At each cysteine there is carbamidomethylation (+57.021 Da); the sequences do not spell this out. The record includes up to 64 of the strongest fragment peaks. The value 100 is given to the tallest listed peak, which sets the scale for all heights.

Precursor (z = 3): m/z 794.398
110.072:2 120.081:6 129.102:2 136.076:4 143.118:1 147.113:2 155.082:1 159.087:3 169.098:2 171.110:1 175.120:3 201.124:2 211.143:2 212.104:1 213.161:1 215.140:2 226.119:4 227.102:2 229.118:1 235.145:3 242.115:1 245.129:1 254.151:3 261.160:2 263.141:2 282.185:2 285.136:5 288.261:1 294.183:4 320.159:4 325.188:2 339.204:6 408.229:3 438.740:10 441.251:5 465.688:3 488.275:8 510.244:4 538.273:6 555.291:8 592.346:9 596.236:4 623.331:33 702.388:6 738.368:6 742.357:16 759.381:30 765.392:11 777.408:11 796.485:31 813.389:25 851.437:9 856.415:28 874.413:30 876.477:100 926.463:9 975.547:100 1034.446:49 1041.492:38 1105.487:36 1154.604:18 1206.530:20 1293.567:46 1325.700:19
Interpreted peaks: [(147.113, "y1+ +K"), (294.183, "y2+ +F"), (441.251, "y3+ +F"), (555.291, "y4+ +N"), (759.381, "y6+ +GF"), (874.413, "y7+ +D"), (1034.446, "y8+ +C"), (1105.487, "y9+ +A"), (1206.530, "y10+ +T"), (1293.567, "y11+ +S"), (285.136, "b2+ +FH"), (510.244, "b4+ +PQ"), (623.331, "b5+ +I"), (777.408, "b7+ +PG"), (876.477, "b8+ +V"), (438.740, "b8++"), (975.547, "b9+ +V"), (488.275, "b9++"), (129.102, "y1-H2O+"), (538.273, "y4-NH3+"), (742.357, "y6-NH3+"), (856.415, "y7-H2O+"), (155.082, "internal PG"), (201.124, "internal IS"), (211.143, "internal IP"), (213.161, "internal VI"), (226.119, "internal PQ"), (254.151, "internal PGV"), (339.204, "internal PQI"), (592.346, "internal PQIPGV"), (110.072, "immonium H"), (120.081, "immonium F")]
Match: FHPQIPGVVISTACDGFNFFK
Estimated confidence: secure
Mods: only the fixed ones
Molecular formula: C112H161N27O29S
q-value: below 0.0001
Neutral mass: 2380.172 Da
Stretches of unproven order: F1-H2, P3-Q4, P6-G7, G16-F17

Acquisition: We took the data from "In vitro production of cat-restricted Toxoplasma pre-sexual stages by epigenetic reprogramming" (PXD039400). The study covers Homo sapiens and Toxoplasma gondii RH. Experimental condition: strain: RH AP2XII-1 mAID / AP2XI-2 mAID; material: infected human foreskin fibroblast cells; genotype: AP2XII-1 and AP2XI-2 conditional double knockdown (auxin-inducible degron); treatment: indole-3-acetic acid (AP2 depletion); time: 48 h; medium: DMEM with 10% fetal bovine serum. Enzyme used for proteolysis: trypsin. Instrument of acquisition: Q Exactive HF.